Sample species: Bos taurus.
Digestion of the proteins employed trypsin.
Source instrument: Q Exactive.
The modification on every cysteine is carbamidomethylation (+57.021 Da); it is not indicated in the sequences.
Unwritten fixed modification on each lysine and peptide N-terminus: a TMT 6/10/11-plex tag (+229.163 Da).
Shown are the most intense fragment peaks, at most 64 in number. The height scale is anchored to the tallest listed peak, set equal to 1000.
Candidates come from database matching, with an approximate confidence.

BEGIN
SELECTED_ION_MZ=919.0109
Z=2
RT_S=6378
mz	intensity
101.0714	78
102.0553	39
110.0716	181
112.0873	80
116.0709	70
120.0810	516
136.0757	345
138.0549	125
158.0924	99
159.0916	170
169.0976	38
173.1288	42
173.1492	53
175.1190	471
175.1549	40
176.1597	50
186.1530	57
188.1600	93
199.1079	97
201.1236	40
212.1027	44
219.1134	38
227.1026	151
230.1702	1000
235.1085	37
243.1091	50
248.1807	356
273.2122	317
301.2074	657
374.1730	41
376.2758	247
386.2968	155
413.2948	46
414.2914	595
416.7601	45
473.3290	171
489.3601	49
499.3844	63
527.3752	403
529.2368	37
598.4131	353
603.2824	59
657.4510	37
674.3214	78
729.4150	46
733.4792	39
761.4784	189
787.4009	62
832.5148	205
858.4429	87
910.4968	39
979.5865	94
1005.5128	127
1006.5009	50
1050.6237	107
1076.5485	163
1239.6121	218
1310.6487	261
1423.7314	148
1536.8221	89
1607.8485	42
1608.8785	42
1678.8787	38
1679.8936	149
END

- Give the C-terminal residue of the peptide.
  The residue is arginine (R).

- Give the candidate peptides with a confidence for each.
  - ALLAYAFALAGNQER, probability 99%

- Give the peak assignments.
  y1 at 175.1190, y5 at 603.2824, y6 at 674.3214, y7 at 787.4009, y8 at 858.4429, y9 at 1005.5128, y10 at 1076.5485, y11 at 1239.6121, y12 at 1310.6487, y13 at 1423.7314, y14 at 1536.8221, b1 at 301.2074, b2 at 414.2914, b3 at 527.3752, b4 at 598.4131, b5 at 761.4784, b6 at 832.5148, b7 at 979.5865, b8 at 1050.6237, y1-NH3 at 158.0924, y4-NH3 at 529.2368, a1 at 273.2122, a2 at 386.2968, a3 at 499.3844, a5 at 733.4792, precursor-NH3²⁺ at 910.4968, int. AF at 219.1134, int. AY at 235.1085, int. NQ at 243.1091, imm Q at 101.0714, imm E at 102.0553, imm R-NH3 at 112.0873, imm F at 120.0810, imm Y at 136.0757, whole tag at 230.1702

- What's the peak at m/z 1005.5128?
  For m/z 1005.5128, the assignment is y9: the last 9 residues (FALAGNQER), charge 1+.

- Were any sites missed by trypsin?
  None were missed.

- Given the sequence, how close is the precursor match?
  The m/z calculates to 919.0121, so the error is -1.3 ppm.